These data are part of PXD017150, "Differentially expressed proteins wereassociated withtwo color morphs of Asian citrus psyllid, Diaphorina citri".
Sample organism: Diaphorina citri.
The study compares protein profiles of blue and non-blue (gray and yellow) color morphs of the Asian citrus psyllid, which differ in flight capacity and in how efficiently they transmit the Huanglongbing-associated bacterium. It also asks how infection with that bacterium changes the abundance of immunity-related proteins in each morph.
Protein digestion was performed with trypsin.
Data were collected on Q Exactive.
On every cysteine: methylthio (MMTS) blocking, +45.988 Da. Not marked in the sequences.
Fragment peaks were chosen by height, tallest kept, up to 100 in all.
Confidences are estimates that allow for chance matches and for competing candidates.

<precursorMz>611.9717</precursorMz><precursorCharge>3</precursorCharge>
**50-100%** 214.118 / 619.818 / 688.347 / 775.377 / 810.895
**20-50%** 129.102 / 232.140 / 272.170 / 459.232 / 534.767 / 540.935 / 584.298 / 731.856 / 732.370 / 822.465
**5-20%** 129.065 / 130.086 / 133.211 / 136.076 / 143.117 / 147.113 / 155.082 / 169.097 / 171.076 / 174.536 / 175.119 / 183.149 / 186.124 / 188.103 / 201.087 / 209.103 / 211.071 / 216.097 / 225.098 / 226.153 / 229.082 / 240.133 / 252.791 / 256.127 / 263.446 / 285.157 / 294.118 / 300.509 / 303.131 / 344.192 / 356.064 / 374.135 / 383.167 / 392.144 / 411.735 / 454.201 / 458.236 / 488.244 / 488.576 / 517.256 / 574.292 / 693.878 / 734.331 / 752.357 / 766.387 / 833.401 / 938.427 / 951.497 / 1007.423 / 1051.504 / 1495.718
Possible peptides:
- GGVASSHAVAYGYRPEGR (0.99)
Precursor error: +0.8 ppm
Share of listed intensity explained: 54%
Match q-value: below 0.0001
From protein: Uncharacterized protein LOC103510441 isoform X1 (LOC103510441, A0A1S3D320)
Species: Diaphorina citri
Residues whose order the peaks leave open: G1-V3, A10-R14, P15-E16
Annotated peaks:
| m/z | ion |
|---|---|
| 136.076 | imm(Y) |
| 175.119 | y1 |
| 186.124 | a3 |
| 209.103 | HA internal |
| 214.118 | b3 |
| 225.098 | SH internal |
| 232.140 | y2 |
| 285.157 | b4 |
| 383.167 | ASSH internal |
| 458.236 | y4 |
| 534.767 | y9^2 |
| 540.935 | y15^3 |
| 584.298 | y10^2 |
| 619.818 | y11^2 |
| 688.347 | y12^2 |
| 731.856 | y13^2 |
| 766.387 | b9 |
| 775.377 | y14^2 |
| 810.895 | y15^2 |
| 1051.504 | y9-17 |